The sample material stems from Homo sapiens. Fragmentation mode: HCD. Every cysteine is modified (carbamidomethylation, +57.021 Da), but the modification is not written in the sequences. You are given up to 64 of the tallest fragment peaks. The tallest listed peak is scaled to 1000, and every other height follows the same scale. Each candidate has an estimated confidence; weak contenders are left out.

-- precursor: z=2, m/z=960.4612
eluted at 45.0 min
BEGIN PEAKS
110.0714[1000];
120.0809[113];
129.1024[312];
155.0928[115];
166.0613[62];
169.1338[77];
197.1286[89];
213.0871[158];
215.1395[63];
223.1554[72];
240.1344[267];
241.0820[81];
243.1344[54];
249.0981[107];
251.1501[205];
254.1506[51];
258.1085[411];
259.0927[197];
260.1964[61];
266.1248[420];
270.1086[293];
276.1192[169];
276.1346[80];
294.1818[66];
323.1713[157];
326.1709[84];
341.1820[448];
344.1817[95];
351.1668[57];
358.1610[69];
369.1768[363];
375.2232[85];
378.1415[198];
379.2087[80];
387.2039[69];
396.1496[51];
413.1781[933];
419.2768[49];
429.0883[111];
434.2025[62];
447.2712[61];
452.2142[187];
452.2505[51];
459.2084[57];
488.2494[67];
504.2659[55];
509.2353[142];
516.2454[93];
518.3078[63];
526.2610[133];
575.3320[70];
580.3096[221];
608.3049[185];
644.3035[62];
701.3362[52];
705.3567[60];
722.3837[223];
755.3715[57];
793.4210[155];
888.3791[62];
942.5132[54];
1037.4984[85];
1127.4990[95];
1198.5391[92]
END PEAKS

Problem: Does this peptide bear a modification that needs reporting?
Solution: Modified: yes (cyclisation to pyroglutamate on the N-terminus).

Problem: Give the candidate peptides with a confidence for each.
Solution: [Gln->pyro-Glu]-QKPDGVFQEDAPVIHQE
Estimated confidence: 99%
Runners-up: none close

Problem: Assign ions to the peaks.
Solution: 110.0714 -> H immonium | 413.1781 -> y3 | 341.1820 -> int. KPD | 266.1248 -> int. HQ | 258.1085 -> y2-H2O | 369.1768 -> int. PDGV | 270.1086 -> int. PDG | 240.1344 -> b2 | 722.3837 -> y6 | 580.3096 -> a6 | 251.1501 -> int. IH | 259.0927 -> y2-NH3 | 452.2142 -> b4 | 608.3049 -> b6 | 276.1192 -> y2 | 213.0871 -> int. PD | 793.4210 -> y7 | 509.2353 -> b5 | 526.2610 -> y4 | 120.0809 -> F immonium | 1127.4990 -> b10 | 516.2454 -> int. PDGVF | 1198.5391 -> b11 | 197.1286 -> int. PV | 1037.4984 -> y9 | 276.1346 -> int. FQ | 379.2087 -> int. IHQ | 169.1338 -> int. PV-CO | 223.1554 -> int. IH-CO | 575.3320 -> int. PVIHQ | 644.3035 -> int. PDGVFQ | 434.2025 -> b4-H2O | 447.2712 -> int. PVIH | 705.3567 -> y6-NH3 | 755.3715 -> b7 | 396.1496 -> y3-NH3

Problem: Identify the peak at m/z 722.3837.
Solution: The annotation at m/z 722.3837 is y6, which stands for the last 6 residues (PVIHQE), charge 1+.

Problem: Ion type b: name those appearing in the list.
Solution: b2, b4, b5, b6, b7, b10 and b11.

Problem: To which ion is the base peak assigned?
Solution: The m/z 110.0714 peak is H immonium, meaning the immonium ion of histidine.